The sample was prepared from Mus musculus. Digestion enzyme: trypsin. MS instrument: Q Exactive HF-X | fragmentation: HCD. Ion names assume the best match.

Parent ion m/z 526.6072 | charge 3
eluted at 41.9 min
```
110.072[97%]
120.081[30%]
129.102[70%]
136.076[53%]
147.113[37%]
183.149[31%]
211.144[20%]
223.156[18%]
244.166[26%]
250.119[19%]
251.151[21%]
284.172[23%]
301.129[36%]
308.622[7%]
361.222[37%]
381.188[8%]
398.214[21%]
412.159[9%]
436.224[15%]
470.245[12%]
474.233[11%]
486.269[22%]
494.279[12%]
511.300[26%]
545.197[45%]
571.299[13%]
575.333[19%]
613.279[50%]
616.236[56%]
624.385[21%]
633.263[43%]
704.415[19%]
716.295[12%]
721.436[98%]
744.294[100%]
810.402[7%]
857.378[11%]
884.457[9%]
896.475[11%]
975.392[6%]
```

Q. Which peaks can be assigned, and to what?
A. 110.072 imm(H) | 129.102 y1-H2O | 136.076 imm(Y) | 147.113 y1 | 183.149 internal-IP-CO | 211.144 internal-IP | 284.172 y2 | 301.129 b2 | 308.622 b5²⁺ | 361.222 y6²⁺ | 381.188 y3-NH3 | 398.214 y3 | 412.159 b3-H2O | 511.300 y4 | 545.197 b4 | 575.333 internal-PLLNH | 616.236 b5 | 624.385 y5 | 704.415 y6-NH3 | 716.295 a6 | 721.436 y6 | 744.294 b6 | 857.378 b7

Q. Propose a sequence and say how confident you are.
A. HYEDAQIPLLNHK 99%

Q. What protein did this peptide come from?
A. Ubiquitin carboxyl-terminal hydrolase 3 (Usp3, Q91W36), residues 60 to 72.

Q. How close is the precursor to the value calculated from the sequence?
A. That is an error of 0.0 ppm, since the calculated m/z is 526.6072.

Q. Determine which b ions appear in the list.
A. b2, b4, b5, b6 and b7.